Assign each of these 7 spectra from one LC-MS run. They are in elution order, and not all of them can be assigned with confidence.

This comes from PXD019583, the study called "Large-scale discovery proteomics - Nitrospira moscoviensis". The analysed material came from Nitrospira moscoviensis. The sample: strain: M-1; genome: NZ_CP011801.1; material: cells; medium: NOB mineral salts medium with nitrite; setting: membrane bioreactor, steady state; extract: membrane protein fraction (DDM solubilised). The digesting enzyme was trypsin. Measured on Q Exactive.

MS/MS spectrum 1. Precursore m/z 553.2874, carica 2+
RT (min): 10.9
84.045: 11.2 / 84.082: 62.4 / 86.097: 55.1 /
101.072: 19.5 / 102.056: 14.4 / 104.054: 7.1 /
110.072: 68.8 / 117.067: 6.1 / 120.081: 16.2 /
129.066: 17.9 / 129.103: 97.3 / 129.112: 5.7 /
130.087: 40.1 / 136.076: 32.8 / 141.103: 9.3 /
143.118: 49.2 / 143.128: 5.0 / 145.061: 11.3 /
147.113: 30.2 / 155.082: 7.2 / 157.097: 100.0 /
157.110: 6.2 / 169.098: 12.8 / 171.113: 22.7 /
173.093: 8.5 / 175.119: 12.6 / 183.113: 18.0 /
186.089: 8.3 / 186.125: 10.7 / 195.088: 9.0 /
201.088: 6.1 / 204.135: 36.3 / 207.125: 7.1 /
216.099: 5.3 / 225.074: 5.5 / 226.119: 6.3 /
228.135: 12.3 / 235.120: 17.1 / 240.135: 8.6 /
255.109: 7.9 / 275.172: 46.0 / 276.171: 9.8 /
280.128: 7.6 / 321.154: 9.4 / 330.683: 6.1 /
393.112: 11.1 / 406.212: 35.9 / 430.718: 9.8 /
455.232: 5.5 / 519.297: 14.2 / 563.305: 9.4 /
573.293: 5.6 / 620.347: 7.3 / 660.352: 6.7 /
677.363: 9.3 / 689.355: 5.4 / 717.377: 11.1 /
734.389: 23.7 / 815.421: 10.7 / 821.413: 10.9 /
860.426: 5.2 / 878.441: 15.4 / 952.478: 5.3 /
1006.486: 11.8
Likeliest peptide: VGAGSGGTLMAK[+57.0215]
Certainty: 30%
Other possibilities: VGAGSGGTLM[+57.0215]AK (prob. 20%)
Same sequence; the site is what is uncertain.
Precursor neutral mass: 1104.560 Da
Explained peaks, taking the likeliest candidate:
86.097	immonium L/I
101.072	int GA-CO
104.054	immonium M
117.067	int GS-CO
129.066	int GA
129.103	a2
145.061	int GS
157.097	b2
186.089	int GAG
186.125	y1-H2O
204.135	y1
216.099	int AGS
228.135	b3
275.172	y2
406.212	y3
430.718	y9-H2O++
519.297	y4
620.347	y5
677.363	y6
734.389	y7
821.413	y8
860.426	y9-H2O
878.441	y9

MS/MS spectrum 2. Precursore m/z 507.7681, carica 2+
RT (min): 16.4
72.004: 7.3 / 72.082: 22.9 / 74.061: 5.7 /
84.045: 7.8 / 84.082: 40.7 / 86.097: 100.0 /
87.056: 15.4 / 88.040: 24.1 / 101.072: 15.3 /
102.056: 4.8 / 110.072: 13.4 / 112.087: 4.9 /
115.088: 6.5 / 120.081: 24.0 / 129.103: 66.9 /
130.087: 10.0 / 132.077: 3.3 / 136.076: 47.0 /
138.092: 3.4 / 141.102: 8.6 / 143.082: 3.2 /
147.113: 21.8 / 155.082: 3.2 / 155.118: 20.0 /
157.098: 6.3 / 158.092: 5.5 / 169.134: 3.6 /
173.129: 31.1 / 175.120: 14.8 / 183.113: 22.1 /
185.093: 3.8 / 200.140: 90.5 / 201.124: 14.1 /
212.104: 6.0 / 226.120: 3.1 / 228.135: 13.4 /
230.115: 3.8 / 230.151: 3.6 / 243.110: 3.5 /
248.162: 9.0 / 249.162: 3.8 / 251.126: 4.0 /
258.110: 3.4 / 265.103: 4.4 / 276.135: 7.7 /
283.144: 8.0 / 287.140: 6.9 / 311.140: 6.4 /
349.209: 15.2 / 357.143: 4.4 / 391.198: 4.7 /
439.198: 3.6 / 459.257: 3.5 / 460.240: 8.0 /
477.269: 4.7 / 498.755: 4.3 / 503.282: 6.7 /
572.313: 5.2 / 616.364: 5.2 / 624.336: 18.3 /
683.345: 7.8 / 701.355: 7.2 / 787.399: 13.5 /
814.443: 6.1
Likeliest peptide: NLYFQTTK
Certainty: 99%
Calculated monoisotopic mass: 1013.5182 Da
Error: +3.4 ppm
Intensity explained: 65%
Backbone bonds with an ion: 6 of 7
Protein: Putative NHL repeat protein (NITMOv2_1342, A0A0K2G9Z7)
Location: 69-76
Species: Nitrospira moscoviensis
Precursor neutral mass: 1013.522 Da
Explained peaks:
74.061	immonium T
84.045	immonium Q-NH3
84.082	immonium K-NH3
86.097	immonium L/I
87.056	a1
101.072	immonium Q
120.081	immonium F
129.103	y1-H2O
130.087	y1-NH3
136.076	immonium Y
147.113	y1
200.140	a2
212.104	int QT-H2O
228.135	b2
230.115	int QT
230.151	y2-H2O
248.162	y2
276.135	int FQ
283.144	int YF-CO
311.140	int YF
349.209	y3
391.198	b3
439.198	int YFQ
459.257	y4-H2O
460.240	y4-NH3
477.269	y4
624.336	y5
787.399	y6

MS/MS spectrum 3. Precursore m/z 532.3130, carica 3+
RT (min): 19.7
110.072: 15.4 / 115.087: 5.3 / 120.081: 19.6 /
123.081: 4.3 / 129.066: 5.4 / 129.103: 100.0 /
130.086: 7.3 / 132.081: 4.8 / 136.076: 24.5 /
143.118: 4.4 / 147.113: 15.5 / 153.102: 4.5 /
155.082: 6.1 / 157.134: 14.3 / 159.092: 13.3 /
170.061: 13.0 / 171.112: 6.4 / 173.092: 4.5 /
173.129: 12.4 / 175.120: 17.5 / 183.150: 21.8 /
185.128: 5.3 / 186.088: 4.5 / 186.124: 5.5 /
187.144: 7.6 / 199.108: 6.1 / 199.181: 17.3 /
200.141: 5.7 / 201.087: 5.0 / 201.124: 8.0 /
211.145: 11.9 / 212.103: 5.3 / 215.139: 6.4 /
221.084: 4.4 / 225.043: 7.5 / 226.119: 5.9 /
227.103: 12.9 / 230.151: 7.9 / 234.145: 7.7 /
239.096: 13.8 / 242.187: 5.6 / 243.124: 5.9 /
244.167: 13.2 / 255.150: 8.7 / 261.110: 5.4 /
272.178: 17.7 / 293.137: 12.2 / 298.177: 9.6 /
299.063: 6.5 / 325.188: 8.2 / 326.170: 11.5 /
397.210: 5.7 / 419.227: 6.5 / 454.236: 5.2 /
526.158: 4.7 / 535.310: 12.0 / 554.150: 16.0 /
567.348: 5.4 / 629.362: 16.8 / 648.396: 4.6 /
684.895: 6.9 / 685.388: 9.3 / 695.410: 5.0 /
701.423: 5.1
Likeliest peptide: none found
Precursor neutral mass: 1593.917 Da

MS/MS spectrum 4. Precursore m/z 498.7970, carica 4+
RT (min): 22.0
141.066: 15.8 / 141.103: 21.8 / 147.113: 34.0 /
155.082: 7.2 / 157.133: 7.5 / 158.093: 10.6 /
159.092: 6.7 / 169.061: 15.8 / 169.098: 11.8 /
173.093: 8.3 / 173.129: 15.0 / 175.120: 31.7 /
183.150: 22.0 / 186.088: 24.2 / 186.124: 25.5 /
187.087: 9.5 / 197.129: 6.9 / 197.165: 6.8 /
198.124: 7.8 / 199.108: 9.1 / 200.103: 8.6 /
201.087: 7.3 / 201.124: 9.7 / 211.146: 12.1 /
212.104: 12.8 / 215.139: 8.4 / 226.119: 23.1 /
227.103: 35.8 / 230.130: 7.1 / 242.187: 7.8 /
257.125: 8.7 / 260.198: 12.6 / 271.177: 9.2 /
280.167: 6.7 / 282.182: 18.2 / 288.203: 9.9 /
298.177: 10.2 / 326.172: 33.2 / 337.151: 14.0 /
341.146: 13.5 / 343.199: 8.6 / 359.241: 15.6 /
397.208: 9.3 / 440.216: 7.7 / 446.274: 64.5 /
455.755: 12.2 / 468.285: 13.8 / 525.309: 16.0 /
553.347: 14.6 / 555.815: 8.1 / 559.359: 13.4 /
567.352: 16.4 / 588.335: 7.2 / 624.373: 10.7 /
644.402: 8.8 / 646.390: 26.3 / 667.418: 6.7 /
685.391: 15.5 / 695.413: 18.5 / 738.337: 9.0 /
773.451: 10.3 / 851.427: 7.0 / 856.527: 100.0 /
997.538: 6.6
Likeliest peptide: [+57.0215]-KLPEVAGAQGKPLSISALR
Certainty: 65%
Other possibilities: K[+57.0215]LPEVAGAQGKPLSISALR (prob. 10%)
Same sequence; the site is what is uncertain.
Precursor neutral mass: 1991.159 Da
Explained peaks, taking the likeliest candidate:
141.103	b2-H2O++
158.093	y1-NH3
175.120	y1
186.124	b1
200.103	int AGA
257.125	int GAQ
271.177	y2-NH3
280.167	int PLS-H2O
282.182	b2-NH3
288.203	y2
298.177	int PLS
326.172	int PEV
359.241	y3
397.208	int PEVA
446.274	y4
525.309	b4
559.359	y5
624.373	b5
646.390	y6
667.418	a6
695.413	b6
856.527	y8

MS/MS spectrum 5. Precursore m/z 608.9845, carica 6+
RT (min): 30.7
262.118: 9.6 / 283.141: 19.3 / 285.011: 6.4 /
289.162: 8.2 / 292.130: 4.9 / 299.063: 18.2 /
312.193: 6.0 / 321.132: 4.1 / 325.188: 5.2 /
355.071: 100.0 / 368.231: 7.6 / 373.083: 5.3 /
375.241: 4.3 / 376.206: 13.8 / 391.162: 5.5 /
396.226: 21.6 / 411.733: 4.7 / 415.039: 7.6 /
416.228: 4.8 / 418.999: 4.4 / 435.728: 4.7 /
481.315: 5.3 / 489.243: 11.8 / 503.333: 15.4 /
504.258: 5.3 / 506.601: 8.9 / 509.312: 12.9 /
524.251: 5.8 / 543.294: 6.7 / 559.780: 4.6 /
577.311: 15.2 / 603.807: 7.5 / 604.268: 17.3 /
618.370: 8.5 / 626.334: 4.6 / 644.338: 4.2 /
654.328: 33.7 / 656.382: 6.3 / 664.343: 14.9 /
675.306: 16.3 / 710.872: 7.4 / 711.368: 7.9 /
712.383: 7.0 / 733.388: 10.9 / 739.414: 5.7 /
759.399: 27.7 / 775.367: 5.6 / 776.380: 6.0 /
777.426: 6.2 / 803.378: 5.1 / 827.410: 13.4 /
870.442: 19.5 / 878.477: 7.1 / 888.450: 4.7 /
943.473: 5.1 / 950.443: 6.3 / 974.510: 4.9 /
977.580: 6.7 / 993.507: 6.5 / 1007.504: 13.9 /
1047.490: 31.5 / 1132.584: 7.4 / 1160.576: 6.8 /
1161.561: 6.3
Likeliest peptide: LPNAIFTTNPFVRPDDYGIPITAQHHDDKTVR
Certainty: 90%
Calculated monoisotopic mass: 3647.8485 Da
Error: +4.1 ppm
Intensity explained: 39%
Backbone bonds with an ion: 13 of 31
Protein: Putative Nitrite oxidoreductase, alpha subunit (NITMOv2_4538, A0A0K2GJY5)
Location: 853-884
Species: Nitrospira moscoviensis
Precursor neutral mass: 3647.863 Da
Explained peaks:
283.141	int PNA
312.193	int PIT
325.188	b3
368.231	a4
375.241	y3
396.226	b4
435.728	y7++
481.315	a5
503.333	y4
504.258	y8++
506.601	y13+++
509.312	b5
543.294	int PNAIF
559.780	y9-NH3++
603.807	y10++
654.328	y11++
656.382	b6
710.872	y12++
711.368	y12++ M+1
712.383	int PFVRPD
733.388	y6
739.414	b7-H2O
759.399	y13++
870.442	y7
1007.504	y8

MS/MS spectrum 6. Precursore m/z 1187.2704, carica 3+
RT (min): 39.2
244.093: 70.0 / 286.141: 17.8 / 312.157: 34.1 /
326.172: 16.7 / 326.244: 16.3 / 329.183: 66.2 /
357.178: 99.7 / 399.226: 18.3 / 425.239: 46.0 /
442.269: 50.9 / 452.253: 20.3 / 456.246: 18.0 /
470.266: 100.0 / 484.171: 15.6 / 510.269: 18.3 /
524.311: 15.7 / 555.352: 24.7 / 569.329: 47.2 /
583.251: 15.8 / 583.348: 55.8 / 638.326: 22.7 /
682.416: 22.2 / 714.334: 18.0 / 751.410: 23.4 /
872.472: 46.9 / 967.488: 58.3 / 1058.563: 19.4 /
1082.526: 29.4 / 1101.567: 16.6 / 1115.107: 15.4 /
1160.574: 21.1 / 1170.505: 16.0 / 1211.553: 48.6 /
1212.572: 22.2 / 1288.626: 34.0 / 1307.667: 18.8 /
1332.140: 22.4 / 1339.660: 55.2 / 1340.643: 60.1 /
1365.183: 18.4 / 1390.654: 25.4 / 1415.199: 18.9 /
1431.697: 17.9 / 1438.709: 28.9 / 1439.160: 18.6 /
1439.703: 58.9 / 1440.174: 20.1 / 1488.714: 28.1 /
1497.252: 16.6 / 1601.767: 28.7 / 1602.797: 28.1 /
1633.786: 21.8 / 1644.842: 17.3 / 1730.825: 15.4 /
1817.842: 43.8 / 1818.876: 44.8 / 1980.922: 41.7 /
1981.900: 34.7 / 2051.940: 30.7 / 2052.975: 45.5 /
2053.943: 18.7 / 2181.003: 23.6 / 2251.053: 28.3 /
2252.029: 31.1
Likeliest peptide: AGDILLVVDSPDIAQAYSEYVKEDSELQYATR isolated at M+1
Certainty: 90%
Calculated monoisotopic mass: 3557.7413 Da
Intensity explained: 60%
Backbone bonds with an ion: 21 of 31
Protein: Putative Acriflavine resistance protein A (NITMOv2_2411, A0A0K2GCZ0)
Location: 110-141
Species: Nitrospira moscoviensis
Precursor neutral mass: 3558.789 Da (M+1 peak)
Explained peaks:
244.093	b3
286.141	int GDI
326.172	int PDI
326.244	int LLV
329.183	a4
357.178	b4
399.226	int GDIL
442.269	a5
452.253	b5-H2O
470.266	b5
510.269	y4
555.352	a6
583.348	b6
638.326	y5
682.416	b7
751.410	y6
967.488	y8
1082.526	y9
1211.553	y10
1288.626	y22++
1332.140	y23++
1339.660	y11
1438.709	y12
1439.160	y25++
1439.703	y12 M+1
1488.714	y26++
1601.767	y13
1633.786	b30-NH3++
1730.825	y14
1817.842	y15
1980.922	y16
2051.940	y17
2251.053	y19

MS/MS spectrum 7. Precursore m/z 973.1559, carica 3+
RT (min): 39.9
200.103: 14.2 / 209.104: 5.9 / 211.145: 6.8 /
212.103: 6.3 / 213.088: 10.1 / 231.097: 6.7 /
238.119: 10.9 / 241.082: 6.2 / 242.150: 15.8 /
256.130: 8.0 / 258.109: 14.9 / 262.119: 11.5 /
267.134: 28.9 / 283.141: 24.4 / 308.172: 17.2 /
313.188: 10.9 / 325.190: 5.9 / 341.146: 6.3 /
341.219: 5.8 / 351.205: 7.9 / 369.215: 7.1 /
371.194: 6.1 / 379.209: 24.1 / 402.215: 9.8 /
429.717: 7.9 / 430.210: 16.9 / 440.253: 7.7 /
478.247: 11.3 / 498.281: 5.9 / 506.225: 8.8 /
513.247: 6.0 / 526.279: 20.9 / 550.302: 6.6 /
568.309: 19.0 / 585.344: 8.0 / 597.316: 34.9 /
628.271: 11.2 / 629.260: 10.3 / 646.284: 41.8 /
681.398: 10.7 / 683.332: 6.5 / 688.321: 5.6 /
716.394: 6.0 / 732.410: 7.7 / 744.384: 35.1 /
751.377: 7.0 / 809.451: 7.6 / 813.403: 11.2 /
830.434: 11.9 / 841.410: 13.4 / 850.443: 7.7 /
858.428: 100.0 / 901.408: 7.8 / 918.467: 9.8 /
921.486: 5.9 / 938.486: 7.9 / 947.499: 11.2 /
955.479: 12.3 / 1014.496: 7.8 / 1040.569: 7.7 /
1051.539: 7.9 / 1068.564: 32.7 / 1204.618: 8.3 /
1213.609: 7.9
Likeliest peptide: GLHAFAFNPIPANFTDPGTIAQLQETF
Certainty: 90%
Calculated monoisotopic mass: 2916.4446 Da
Error: +0.4 ppm
Intensity explained: 75%
Backbone bonds with an ion: 10 of 26
Protein: Putative monohem cytochrome c (NITMOv2_3641, A0A0K2GGE8)
Location: 265-291
Species: Nitrospira moscoviensis
Precursor neutral mass: 2916.446 Da
Explained peaks:
200.103	int AQ
209.104	int HA
211.145	int PI
212.103	int NP
213.088	int DP
231.097	int ET
238.119	int PGT-H2O
242.150	int QL
256.130	int PGT
258.109	int QE
262.119	int FN
267.134	y2
283.141	int PAN
308.172	b3
313.188	int IAQ
325.190	int NPI
369.215	int PGTI
371.194	int LQE
379.209	b4
429.717	b8++
430.210	int AFNP
440.253	int PGTIA
478.247	b9++
498.281	a5
506.225	y4-H2O
526.279	b5
568.309	int PGTIAQ
597.316	b6
646.284	int PANFTD
716.394	a7
744.384	b7
830.434	a8
858.428	b8
955.479	b9
1040.569	a10
1051.539	b10-NH3
1068.564	b10
1204.618	y11